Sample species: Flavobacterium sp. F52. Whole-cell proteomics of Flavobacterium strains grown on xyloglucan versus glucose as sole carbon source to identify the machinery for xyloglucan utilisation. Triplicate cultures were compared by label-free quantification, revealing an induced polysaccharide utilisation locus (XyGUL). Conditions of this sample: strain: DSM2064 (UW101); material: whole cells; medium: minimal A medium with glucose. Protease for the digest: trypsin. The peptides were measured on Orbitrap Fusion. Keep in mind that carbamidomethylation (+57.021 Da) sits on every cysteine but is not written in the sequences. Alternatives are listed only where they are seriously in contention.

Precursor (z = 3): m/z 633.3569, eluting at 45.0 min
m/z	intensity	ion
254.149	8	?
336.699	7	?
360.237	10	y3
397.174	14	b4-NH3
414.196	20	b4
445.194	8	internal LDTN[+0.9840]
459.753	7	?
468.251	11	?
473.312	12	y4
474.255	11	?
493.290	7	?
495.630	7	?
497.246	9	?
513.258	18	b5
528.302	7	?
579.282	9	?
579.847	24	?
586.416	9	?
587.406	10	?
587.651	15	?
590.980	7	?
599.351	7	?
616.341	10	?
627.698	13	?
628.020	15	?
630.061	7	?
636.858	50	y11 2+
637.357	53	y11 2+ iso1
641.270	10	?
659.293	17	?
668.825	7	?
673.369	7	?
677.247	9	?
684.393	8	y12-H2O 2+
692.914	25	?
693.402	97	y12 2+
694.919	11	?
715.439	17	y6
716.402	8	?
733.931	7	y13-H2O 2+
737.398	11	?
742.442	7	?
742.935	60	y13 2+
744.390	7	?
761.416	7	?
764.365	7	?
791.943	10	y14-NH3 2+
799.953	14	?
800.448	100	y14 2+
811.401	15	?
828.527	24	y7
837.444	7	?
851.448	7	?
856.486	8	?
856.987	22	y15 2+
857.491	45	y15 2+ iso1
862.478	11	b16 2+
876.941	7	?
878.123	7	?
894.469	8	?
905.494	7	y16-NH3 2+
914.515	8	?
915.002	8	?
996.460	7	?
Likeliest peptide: ANIDVLDTN[+0.9840]LLELLGKR (fairly confident, 90%)
Calculated mass: 1897.0520 Da
Precursor error: -1.7 ppm
Explained intensity: 58%